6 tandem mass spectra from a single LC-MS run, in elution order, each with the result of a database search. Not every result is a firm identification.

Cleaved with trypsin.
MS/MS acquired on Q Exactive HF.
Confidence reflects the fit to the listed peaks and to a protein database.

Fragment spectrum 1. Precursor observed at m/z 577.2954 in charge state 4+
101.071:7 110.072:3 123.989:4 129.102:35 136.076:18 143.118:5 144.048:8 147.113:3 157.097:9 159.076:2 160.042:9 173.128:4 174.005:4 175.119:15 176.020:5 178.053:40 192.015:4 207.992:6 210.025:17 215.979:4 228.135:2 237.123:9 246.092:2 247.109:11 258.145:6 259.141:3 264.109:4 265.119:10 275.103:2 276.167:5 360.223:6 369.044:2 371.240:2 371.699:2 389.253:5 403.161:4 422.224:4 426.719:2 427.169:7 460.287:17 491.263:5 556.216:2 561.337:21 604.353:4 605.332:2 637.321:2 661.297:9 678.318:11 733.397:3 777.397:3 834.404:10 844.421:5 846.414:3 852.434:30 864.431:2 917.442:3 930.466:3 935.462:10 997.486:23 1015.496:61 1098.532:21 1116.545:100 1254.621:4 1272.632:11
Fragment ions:
ion	m/z
Imm-Q	101.07
Imm-H	110.07
VG-28 internal	129.10
Imm-Y	136.08
VG internal	157.10
SA internal	159.08
y1	175.12
AVG internal	228.14
TY-28 internal	237.12
TY-18 internal	247.11
VSA internal	258.15
y2-17	259.14
TY internal	265.12
y2	276.17
y3-18	371.24
y3	389.25
y8^2	426.72
y4	460.29
y5	561.34
b13-18^2	637.32
b6-17	661.30
b6	678.32
b7	777.40
b8-18	846.41
y8	852.43
b8	864.43
b9-18	917.44
b9	935.46
y9-18	997.49
y9	1015.50
y10-18	1098.53
y10	1116.55
y12-18	1254.62
y12	1272.63
Sequence: KYSQGNVSAVGVTYD(-18.01)GHTALTR
Assignment confidence: 85%
Also possible: anything else, 15%

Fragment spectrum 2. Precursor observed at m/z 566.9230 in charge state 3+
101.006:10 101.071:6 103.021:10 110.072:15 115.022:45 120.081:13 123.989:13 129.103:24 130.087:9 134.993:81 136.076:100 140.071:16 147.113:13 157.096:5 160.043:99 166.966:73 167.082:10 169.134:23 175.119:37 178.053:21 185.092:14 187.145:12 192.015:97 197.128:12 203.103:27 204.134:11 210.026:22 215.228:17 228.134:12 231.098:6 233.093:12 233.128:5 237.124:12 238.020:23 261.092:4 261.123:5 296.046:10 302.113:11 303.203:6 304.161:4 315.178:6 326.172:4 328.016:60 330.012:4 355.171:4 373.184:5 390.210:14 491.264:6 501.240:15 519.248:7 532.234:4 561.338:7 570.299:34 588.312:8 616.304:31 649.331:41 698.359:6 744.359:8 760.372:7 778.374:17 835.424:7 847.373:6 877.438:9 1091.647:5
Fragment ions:
ion	m/z
Imm-Q	101.07
Imm-Y	136.08
y1	175.12
b3	228.13
b4-18	373.18
y3	390.21
y4-18	501.24
y4	519.25
y5	616.30
y7	744.36
y8	847.37
Sequence: GGLYGGPSYCGAPT[+27.9949]SQR
Assignment confidence: 35%
Also possible: anything else, 65%

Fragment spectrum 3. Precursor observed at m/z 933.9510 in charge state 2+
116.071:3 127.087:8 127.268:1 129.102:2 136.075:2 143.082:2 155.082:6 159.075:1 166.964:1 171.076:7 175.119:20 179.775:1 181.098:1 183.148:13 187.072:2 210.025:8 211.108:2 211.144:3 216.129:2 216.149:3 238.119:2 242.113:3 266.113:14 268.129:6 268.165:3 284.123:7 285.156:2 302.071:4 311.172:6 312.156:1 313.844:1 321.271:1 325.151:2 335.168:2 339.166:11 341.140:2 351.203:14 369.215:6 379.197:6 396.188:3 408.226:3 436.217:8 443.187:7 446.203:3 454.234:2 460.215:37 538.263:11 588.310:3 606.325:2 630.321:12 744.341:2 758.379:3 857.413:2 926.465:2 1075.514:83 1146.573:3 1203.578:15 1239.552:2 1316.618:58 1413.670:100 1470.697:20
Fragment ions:
ion	m/z
GP-28 internal	127.09
P(+15.99)G-28 internal	143.08
GP internal	155.08
a2	159.08
P(+15.99)G internal	171.08
y1	175.12
PL-28 internal	183.15
b2	187.07
PP(+15.99) internal	211.11
PL internal	211.14
P(+15.99)GA internal	242.11
b3-18	266.11
GPP(+15.99) internal	268.13
GPL internal	268.17
b3	284.12
GPP(+15.99)G internal	325.15
PP(+15.99)GA internal	339.17
b4-18	379.20
b5-18	436.22
y4-17	443.19
P(+15.99)GFQ internal	446.20
b5	454.23
y4	460.22
y10^2	538.26
y6	630.32
y7	758.38
y10	1075.51
y12	1203.58
y13	1316.62
y14	1413.67
y15	1470.70
Sequence: EGPLGPP(+15.99)GAP(+15.99)GFQGLP(+15.99)GDR
Assignment confidence: 75%
Also possible: anything else, 25%

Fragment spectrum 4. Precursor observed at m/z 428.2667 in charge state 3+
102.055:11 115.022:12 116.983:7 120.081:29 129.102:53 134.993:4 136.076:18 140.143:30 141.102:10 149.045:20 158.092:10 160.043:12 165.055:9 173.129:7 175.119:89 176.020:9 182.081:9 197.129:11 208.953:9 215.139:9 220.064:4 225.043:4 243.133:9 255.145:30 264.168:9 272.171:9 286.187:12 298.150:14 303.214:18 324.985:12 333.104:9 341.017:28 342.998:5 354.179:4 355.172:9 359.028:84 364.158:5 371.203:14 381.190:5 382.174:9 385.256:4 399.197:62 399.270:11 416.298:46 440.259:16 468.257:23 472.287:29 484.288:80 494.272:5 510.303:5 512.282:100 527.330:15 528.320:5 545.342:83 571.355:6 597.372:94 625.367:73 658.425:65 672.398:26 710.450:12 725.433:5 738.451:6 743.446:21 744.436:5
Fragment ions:
ion	m/z
Imm-E	102.06
y1-17	158.09
y1	175.12
TL-18 internal	197.13
TL internal	215.14
LE internal	243.13
y4-18^2	264.17
y2-17	286.19
b2	298.15
y2	303.21
a3	371.20
b3-18	381.19
b3-17	382.17
b3	399.20
y3-17	399.27
y3	416.30
a4	484.29
b4-18	494.27
b4	512.28
y4-18	527.33
y4	545.34
a5	597.37
b5	625.37
y5	658.43
b6	738.45
Sequence: (+26.02)-RDTLLLELKR
Assignment confidence: 85%
Also possible: anything else, 15%

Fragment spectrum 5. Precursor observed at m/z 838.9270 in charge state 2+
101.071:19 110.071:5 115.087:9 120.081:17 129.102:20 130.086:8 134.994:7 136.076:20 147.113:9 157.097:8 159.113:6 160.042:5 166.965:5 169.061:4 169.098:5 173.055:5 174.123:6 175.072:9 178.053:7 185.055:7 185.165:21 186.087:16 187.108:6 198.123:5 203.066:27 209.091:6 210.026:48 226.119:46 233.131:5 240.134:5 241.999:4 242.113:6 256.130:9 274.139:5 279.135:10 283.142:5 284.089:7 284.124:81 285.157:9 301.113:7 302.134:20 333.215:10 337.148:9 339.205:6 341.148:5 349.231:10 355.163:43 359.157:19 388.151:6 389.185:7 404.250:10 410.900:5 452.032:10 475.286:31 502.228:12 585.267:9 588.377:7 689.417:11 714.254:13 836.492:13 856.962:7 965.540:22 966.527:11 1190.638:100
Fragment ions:
ion	m/z
Imm-Q	101.07
Imm-F	120.08
y1-18	129.10
y1-17	130.09
y1	147.11
VG internal	157.10
SV-28 internal	159.11
SV-18 internal	169.10
a2	175.07
b2-18	185.06
GQ internal	186.09
SV internal	187.11
QP-28 internal	198.12
b2	203.07
QP internal	226.12
a3	274.14
GQP internal	283.14
b3-18	284.12
VGQ internal	285.16
b3	302.13
y3	333.22
PQE-18 internal	337.15
b4-18	341.15
PQE internal	355.16
b4	359.16
y4	404.25
y5	475.29
PQEF internal	502.23
y6	588.38
y7	689.42
y8	836.49
y9	965.54
y11	1190.64
Sequence: DSVGQPQEFTLAASVK
Assignment confidence: 75%
Also possible: anything else, 25%

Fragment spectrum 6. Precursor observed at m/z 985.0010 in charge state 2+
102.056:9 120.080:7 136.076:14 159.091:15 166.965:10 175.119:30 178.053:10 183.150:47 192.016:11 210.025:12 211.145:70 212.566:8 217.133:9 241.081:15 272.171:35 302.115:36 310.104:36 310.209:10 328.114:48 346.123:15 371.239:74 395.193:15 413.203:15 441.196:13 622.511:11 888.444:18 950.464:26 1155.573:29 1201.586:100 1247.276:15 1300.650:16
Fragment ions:
ion	m/z
a1	102.06
y1	175.12
LP-28 internal	183.15
LP internal	211.15
b2-18	241.08
y2	272.17
b3-18	328.11
b3	346.12
y3	371.24
b4-18	441.20
y8	888.44
y11	1201.59
y12	1300.65
Sequence: EESLPLVGQQS(+27.99)TVSDVPR
Assignment confidence: 15%
Also possible: EESLPLVGQQSTVS(+27.99)DVPR, 15%; EESLPLVGQQST(+27.99)VSDVPR, 10%; anything else, 60%
Positional isomers that this scan does not fully resolve.